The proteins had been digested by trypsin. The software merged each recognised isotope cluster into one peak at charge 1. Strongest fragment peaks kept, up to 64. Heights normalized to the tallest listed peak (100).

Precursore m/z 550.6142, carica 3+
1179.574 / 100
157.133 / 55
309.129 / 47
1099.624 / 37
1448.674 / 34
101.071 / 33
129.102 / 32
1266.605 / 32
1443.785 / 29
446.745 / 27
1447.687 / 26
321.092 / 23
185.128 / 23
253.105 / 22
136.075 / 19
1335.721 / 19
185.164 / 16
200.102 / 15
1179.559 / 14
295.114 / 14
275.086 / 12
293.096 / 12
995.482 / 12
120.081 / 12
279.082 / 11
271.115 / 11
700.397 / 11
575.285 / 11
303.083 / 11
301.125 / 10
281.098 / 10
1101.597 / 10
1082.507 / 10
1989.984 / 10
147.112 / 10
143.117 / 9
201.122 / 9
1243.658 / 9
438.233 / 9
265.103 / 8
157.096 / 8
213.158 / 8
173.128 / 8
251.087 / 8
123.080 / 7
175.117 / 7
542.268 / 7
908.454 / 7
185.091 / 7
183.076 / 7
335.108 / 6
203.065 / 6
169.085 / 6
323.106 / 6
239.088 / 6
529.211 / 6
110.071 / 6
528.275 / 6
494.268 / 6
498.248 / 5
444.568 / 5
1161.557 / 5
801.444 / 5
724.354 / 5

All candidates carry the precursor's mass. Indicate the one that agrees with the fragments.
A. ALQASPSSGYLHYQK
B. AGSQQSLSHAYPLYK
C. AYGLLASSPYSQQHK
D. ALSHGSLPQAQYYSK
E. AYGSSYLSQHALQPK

Which one? A, ALQASPSSGYLHYQK.

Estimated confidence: 99%
Explained peaks: {"imm(Q)": 101.07, "imm(H)": 110.07, "y1-H2O": 129.10, "imm(Y)": 136.08, "y1": 147.11, "a2": 157.13, "b2": 185.13, "y3": 438.23, "y8++": 498.25, "int LHYQ": 542.27, "y4": 575.29, "b8-H2O": 724.35, "y7": 908.45, "y8": 995.48, "y9": 1082.51, "y10-H2O": 1161.56, "y10": 1179.57, "y11": 1266.61, "y13-H2O": 1447.69, "y13-NH3": 1448.67}